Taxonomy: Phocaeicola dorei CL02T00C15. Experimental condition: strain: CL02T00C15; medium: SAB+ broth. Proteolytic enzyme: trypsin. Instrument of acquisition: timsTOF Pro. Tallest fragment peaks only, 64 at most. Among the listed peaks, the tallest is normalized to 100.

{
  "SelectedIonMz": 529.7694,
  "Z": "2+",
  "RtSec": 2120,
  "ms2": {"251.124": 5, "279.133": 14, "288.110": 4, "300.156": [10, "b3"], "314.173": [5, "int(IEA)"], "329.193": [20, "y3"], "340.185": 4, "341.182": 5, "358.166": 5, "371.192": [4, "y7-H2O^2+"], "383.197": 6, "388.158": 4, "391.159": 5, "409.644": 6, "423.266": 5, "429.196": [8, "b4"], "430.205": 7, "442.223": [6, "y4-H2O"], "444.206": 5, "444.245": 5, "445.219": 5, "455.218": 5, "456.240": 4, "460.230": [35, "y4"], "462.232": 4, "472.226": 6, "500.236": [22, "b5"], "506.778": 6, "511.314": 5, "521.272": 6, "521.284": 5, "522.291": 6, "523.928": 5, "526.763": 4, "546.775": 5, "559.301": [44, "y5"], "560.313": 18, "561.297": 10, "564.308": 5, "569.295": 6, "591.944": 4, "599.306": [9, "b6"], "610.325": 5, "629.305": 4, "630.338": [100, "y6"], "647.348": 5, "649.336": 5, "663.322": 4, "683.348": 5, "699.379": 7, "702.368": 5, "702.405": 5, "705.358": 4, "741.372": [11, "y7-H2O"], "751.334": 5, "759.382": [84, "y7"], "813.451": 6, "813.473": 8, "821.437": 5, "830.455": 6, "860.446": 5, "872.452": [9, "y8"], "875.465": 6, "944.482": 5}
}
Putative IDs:
1. ADIEAVMPGR (near certain)
Molecular formula: C44H75N13O15S; Mass error: +1.5 ppm; Explained intensity: 56%; Backbone bonds with an ion: 6 of 9; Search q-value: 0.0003; Neutral mass: 1057.524 Da; Stretches of unproven order: A1-D2, P8-R10